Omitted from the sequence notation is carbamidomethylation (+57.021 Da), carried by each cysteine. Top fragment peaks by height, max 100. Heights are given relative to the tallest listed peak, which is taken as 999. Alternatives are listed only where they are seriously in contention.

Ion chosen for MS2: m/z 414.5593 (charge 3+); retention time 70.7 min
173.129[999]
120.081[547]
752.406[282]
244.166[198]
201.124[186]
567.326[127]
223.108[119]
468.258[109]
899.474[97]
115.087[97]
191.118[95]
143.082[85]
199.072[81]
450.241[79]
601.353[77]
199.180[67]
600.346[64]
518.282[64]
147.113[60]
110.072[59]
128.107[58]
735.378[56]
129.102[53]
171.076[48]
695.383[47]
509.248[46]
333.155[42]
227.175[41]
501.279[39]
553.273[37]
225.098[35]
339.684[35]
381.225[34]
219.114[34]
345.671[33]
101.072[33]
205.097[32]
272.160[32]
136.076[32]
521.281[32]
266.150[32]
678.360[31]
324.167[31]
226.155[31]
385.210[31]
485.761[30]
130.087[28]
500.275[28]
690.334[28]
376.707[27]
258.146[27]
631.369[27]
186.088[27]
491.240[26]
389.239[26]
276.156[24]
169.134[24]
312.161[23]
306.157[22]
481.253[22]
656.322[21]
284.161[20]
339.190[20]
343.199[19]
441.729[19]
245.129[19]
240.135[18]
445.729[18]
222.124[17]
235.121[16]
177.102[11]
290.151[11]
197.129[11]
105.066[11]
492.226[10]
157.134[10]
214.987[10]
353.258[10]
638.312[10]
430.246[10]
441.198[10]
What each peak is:
147.113  y1 +K
244.166  y2 +P
381.225  y3 +H
191.118  y3^2+
468.258  y4 +S
567.326  y5 +V
695.383  y6 +Q
752.406  y7 +G
376.707  y7^2+
899.474  y8 +F
450.241  y8^2+
485.761  y9^2+ +A
521.281  y10^2+ +A
201.124  b2 +SI
272.160  b3 +A
343.199  b4 +A
129.102  y1-H2O
130.087  y1-NH3
226.155  y2-H2O
678.360  y6-NH3
339.190  y6-H2O^2+
339.684  y6-NH3^2+
735.378  y7-NH3
441.729  y8-NH3^2+
491.240  b10-NH3^2+
173.129  a2
115.087  int(AA-CO)
143.082  int(AA)
177.102  int(FG-CO)
186.088  int(GQ)
205.097  int(FG)
219.114  int(AF)
225.098  int(SH)
235.121  int(HP)
290.151  int(AAF)
306.157  int(VSH-H2O)
324.167  int(VSH)
333.155  int(FGQ)
101.072  Q immonium
110.072  H immonium
120.081  F immonium
Interpretation: SIAAFGQVSHPK
Estimated confidence: almost certain
Other candidates: nothing close
Molecular formula: C56H88N16O16; Calculated mass: 1240.6564 Da; Cleavages seen: 10 of 11; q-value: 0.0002; Source protein: Spermatosis associated serine rich 2 (SPATS2, A0A8V0ZTB3); Taxon: Gallus gallus; Observed mass: 1240.656 Da; Residues whose order the peaks leave open: S1-I2

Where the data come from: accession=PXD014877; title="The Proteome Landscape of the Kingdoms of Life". Experimental condition: organism: Gallus gallus; fraction: high-pH fraction 7. The digesting enzyme was trypsin. Instrument = Q Exactive; fragmentation = HCD.